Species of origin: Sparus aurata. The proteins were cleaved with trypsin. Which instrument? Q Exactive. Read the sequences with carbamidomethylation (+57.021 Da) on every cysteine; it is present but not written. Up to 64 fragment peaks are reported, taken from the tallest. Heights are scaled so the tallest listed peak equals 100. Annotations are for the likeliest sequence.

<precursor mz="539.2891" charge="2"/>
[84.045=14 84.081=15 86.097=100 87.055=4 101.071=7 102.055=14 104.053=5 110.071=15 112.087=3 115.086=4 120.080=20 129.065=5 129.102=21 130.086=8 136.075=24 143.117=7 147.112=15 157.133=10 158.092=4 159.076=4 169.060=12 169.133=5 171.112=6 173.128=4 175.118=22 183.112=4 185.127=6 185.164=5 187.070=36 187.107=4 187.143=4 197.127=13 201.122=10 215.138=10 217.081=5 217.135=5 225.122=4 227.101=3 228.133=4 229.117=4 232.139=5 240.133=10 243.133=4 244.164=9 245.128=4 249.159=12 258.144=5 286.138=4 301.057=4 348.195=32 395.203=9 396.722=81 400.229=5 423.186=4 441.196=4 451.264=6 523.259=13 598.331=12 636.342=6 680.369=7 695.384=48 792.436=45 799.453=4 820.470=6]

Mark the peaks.
175.118: y1 +R | 451.264: y3 +YI | 598.331: y4 +F | 695.384: y5 +P | 348.195: y5^2 | 792.436: y6 +P | 396.722: y6^2 | 187.070: b2 +EG | 286.138: b3 +V | 158.092: y1-NH3 | 169.060: b2-H2O | 102.055: a1 | 159.076: a2 | 258.144: a3 | 169.133: internal-VP-CO | 197.127: internal-VP | 245.128: internal-PF | 84.045: E-H2O immonium | 86.097: L/I immonium | 112.087: R-NH3 immonium | 120.080: F immonium | 136.075: Y immonium

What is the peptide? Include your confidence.
EGVPPFYIR (high, 99%)